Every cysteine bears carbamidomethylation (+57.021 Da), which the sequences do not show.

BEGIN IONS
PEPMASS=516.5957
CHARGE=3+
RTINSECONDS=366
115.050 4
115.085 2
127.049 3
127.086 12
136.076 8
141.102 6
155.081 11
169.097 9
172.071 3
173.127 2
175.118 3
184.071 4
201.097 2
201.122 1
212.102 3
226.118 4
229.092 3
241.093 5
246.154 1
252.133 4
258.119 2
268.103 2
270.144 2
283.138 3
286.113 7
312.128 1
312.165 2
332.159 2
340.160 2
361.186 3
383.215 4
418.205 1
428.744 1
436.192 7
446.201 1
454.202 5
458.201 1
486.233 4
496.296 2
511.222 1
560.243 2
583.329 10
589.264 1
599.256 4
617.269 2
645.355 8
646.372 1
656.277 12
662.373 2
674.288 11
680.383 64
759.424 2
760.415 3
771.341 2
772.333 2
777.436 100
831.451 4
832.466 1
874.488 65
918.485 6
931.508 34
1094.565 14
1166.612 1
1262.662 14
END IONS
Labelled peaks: 777.436 [y7], 874.488 [y8], 680.383 [y6], 931.508 [y9], 1262.662 [y12], 1094.565 [y10], 656.277 [b9-H2O], 127.086 [internal GP-CO], 674.288 [b9], 155.081 [internal GP], 583.329 [y5], 169.097 [internal PA], 136.076 [imm Y], 286.113 [b5], 436.192 [b7-H2O], 141.102 [internal PA-CO], 454.202 [b7], 383.215 [y3], 226.118 [internal GPA], 252.133 [internal GPP], 115.050 [b2], 599.256 [b8-H2O], 486.233 [internal PAYGP], 172.071 [b3], 175.118 [y1], 283.138 [internal GGPA], 229.092 [b4], 760.415 [y7-NH3], 212.102 [internal GGP], 617.269 [b8], 496.296 [y4], 759.424 [y7-H2O], 173.127 [internal SL-CO], 332.159 [internal PAY], 201.097 [a4], 771.341 [b10], 662.373 [y6-H2O], 268.103 [b5-H2O], 258.119 [a5], 246.154 [y2], 428.744 [y8-H2O++], 201.122 [internal SL]
Proposed peptides:
1. GGGGGPAYGPPPSLHAR (99%)
Theoretical neutral mass: 1546.7641 Da; Precursor error: +0.8 ppm; Bonds covered: 14 of 16; Measured neutral mass: 1546.765 Da; Residues whose order the peaks leave open: P6-A7

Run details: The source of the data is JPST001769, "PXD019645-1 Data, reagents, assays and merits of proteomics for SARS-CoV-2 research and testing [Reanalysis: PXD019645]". The protein sample was treated with trypsin for digestion. What were the spectra measured on? Orbitrap Fusion Lumos.